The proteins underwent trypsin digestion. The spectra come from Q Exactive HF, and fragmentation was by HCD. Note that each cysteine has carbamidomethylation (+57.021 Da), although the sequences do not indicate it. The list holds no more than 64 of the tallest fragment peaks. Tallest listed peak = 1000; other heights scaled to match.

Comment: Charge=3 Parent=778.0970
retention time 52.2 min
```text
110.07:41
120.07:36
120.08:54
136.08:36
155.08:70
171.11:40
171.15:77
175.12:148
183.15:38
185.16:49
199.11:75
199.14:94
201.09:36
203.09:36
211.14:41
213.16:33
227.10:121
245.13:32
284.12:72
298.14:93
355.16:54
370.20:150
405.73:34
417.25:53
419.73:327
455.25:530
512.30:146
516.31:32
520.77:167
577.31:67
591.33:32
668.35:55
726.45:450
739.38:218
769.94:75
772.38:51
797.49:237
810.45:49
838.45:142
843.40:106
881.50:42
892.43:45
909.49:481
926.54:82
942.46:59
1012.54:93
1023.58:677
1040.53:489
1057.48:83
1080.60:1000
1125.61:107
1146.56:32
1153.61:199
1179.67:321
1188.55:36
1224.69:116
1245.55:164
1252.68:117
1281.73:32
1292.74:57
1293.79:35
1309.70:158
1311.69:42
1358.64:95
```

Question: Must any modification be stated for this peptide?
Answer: None to report.

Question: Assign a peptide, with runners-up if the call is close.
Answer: ARPTGGAGAVAMLVGPEAPLVLER (confidence 0.99)

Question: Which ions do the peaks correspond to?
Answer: 155.08 = internal GP | 171.11 = internal AV | 175.12 = y1 | 183.15 = internal PL-CO | 199.11 = internal PT | 211.14 = internal PL | 227.10 = internal PE | 284.12 = internal GPE | 298.14 = internal PEA | 355.16 = internal GPEA | 370.20 = b9++ | 417.25 = y3 | 419.73 = b10++ | 455.25 = b11++ | 512.30 = y9++ | 516.31 = y4 | 520.77 = b12++ | 577.31 = b13++ | 668.35 = b8 | 726.45 = y6 | 739.38 = b9 | 797.49 = y7 | 810.45 = a10 | 838.45 = b10 | 881.50 = a11 | 909.49 = b11 | 926.54 = y8 | 1012.54 = a12 | 1023.58 = y9 | 1040.53 = b12 | 1080.60 = y10 | 1125.61 = a13 | 1153.61 = b13 | 1179.67 = y11 | 1224.69 = a14 | 1252.68 = b14 | 1292.74 = y12 | 1309.70 = b15

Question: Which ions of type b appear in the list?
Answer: b8, b9, b10, b11, b12, b13, b14 and b15.